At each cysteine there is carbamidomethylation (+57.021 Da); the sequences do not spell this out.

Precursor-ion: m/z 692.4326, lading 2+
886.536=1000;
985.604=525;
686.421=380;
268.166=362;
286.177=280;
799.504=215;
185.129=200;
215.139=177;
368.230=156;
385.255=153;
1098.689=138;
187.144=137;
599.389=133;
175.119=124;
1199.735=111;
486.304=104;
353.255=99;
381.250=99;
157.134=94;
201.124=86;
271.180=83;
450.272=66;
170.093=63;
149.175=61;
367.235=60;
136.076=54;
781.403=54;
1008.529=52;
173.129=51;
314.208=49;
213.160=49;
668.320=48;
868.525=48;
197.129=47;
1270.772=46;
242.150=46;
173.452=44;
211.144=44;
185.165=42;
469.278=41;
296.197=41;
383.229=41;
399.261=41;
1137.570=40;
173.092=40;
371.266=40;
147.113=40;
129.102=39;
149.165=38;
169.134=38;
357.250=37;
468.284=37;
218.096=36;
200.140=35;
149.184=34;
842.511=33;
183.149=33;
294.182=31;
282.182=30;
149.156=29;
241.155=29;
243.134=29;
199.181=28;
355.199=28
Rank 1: IATLVSLSLTPLR (confidence 99%)
Molecular formula: C63H114N16O18 | Theoretical neutral mass: 1382.8497 Da | Precursor error: +0.7 ppm | Backbone bonds with an ion: 11 of 12 | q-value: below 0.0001 | Precursor neutral mass: 1382.851 Da
Identified fragments:
- y8, 886.54
- y9, 985.60
- y6, 686.42
- b3-18, 268.17
- b3, 286.18
- y7, 799.50
- b2, 185.13
- int(TL), 215.14
- y3-17, 368.23
- y3, 385.26
- y10, 1098.69
- int(TL-28), 187.14
- y5, 599.39
- y1, 175.12
- y11, 1199.74
- y4, 486.30
- b4-18, 381.25
- a2, 157.13
- int(SL), 201.12
- int(SL-28), 173.13
- int(TLV), 314.21
- int(LV), 213.16
- y8-18, 868.53
- int(TL-18), 197.13
- y12, 1270.77
- int(PL), 211.14
- int(LV-28), 185.17
- y4-17, 469.28
- int(TLV-18), 296.20
- b4, 399.26
- int(AT), 173.09
- a4, 371.27
- int(PL-28), 183.15

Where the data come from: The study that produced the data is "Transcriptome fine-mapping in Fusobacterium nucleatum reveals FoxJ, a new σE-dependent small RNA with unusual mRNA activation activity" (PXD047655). Sample: Fusobacterium nucleatum subsp. nucleatum ATCC 23726. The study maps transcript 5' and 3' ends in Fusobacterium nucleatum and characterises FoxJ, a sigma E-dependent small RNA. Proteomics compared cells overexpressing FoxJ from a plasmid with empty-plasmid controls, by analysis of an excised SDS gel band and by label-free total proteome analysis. Conditions of this sample: strain: ATCC 23726; material: cells; genome: NZ_CP028109.1. The protease used was trypsin. The spectra come from Orbitrap Fusion, and fragmentation was by HCD.